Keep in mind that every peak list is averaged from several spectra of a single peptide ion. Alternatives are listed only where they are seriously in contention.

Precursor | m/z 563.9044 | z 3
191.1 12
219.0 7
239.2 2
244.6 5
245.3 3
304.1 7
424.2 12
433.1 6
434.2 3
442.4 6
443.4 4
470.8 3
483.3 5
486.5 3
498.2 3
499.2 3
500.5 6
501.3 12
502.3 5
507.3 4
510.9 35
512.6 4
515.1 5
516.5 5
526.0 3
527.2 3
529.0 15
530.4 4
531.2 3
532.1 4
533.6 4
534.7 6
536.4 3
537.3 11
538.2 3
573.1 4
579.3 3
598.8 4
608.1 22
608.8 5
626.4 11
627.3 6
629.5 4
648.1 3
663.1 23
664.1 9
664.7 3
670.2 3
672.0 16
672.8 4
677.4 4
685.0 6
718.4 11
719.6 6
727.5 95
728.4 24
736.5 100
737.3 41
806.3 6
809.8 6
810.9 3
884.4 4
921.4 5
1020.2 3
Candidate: AFEQGHVDEEDEER
Posterior probability: 99%
Mods: none | Chemical formula: C69H100N20O30 | Calculated monoisotopic mass: 1688.6914 Da | Protein: PARP-type zinc finger-containing protein C2A9.07c (SPBC2A9.07c, Q9Y7K9) | Species: Schizosaccharomyces pombe | Residues the ladder does not order: E10-D11, E13-R14
Ion assignments:
304.1,y2
433.1,y3
806.3,y6
921.4,y7
1020.2,y8
510.9,y8^2+
579.3,y9^2+
608.1,y10^2+
672.0,y11^2+
736.5,y12^2+
809.8,y13^2+
219.0,b2
670.2,b6
884.4,b8
507.3,b9^2+
727.5,y12-H2O^2+
191.1,a2
663.1,y11-H2O^2+ or y11-NH3^2+

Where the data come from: Species of origin: Schizosaccharomyces pombe. Fragmentation technique: CID. Fragment m/z values are accurate only to about 0.5.